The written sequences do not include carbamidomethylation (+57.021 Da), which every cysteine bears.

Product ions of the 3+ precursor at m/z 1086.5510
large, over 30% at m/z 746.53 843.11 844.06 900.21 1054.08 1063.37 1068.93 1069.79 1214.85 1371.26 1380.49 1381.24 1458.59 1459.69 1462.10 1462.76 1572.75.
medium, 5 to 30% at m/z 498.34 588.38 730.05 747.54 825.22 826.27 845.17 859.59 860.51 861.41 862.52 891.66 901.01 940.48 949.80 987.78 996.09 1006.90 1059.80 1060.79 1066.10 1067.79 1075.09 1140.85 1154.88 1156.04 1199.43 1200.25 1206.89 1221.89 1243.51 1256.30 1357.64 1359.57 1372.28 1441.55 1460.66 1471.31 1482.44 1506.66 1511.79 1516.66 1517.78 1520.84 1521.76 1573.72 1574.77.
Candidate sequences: {"ANQAIQM[Oxidation]ACQNLVNPASSQ[Deamidated]QQVLSAATVVAK": "30%", "ANQAIQM[Oxidation]ACQNLVN[Deamidated]PASSQQQVLSAATVVAK": "25%", "ANQAIQM[Oxidation]ACQNLVNPASSQQQVLSAATVVAK selected as M+1": "10%", "ANQAIQM[Oxidation]ACQNLVNPASSQQ[Deamidated]QVLSAATVVAK": "5%"}
Neutral mass: 3256.631 Da
Assigned peaks, taking the likeliest candidate:
m/z 588.38: y6
m/z 746.53: y8
m/z 859.59: y9
m/z 1214.85: y12
m/z 1006.90: y20^2+
m/z 1063.37: y21^2+
m/z 1243.51: y24^2+
m/z 1380.49: y26^2+
m/z 498.34: b5
m/z 1359.57: b12
m/z 1458.59: b13
m/z 1572.75: b14
m/z 1371.26: b26^2+
m/z 1471.31: b28^2+
m/z 1520.84: b29^2+
m/z 1511.79: b29-18^2+
m/z 747.54: y8 iso1
m/z 1459.69: b13 iso1
m/z 1573.72: b14 iso1

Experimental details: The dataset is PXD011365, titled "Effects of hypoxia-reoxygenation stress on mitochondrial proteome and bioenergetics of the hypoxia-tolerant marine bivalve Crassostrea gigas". The sample originates from Magallana gigas. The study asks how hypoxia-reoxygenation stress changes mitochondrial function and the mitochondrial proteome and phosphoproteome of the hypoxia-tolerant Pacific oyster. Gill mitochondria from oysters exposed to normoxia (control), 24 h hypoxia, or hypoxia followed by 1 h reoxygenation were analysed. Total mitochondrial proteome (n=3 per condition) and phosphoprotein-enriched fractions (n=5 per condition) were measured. The sample: material: gill mitochondria; extract: phosphoprotein-enriched mitochondrial proteins. Proteolytic enzyme: trypsin. Fragment tolerance: 0.5 m/z.